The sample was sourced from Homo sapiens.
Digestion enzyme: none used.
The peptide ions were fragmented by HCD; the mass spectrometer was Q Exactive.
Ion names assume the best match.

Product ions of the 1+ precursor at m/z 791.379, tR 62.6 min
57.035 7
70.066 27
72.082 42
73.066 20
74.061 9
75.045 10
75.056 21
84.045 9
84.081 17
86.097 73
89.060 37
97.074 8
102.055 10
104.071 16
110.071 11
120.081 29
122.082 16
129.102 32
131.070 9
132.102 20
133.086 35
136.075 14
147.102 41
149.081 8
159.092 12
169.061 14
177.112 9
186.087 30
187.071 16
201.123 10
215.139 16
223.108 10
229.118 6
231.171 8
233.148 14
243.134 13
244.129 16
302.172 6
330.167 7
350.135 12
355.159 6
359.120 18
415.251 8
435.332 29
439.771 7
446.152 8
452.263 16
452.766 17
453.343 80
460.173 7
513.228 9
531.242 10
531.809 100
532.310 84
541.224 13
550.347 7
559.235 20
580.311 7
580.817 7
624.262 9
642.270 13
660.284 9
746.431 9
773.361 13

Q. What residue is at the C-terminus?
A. Leucine or isoleucine (L/I).

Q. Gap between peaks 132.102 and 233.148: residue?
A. The difference is 101.046, which corresponds to threonine (T), residue mass 101.048.

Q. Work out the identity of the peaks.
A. 132.10: y1; 233.15: y2; 187.07: b2; 359.12: b4; 446.15: b5; 559.24: b6; 660.28: b7; 215.14: y2-H2O; 415.25: y4-H2O; 541.22: b6-H2O; 642.27: b7-H2O; 531.24: a6; 773.36: p-H2O; 74.06: imm T; 84.05: imm E-H2O; 86.10: imm L/I; 102.06: imm E

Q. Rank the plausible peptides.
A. GEGDSLTL
Match probability: 98%

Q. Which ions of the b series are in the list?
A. b2, b4, b5, b6 and b7.

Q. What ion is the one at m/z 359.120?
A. The signal at m/z 359.120 corresponds to b4, namely the first 4 residues (GEGD), charge 1+.

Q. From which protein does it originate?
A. Metal cation symporter ZIP14 (SLC39A14, Q15043), residues 52 to 59.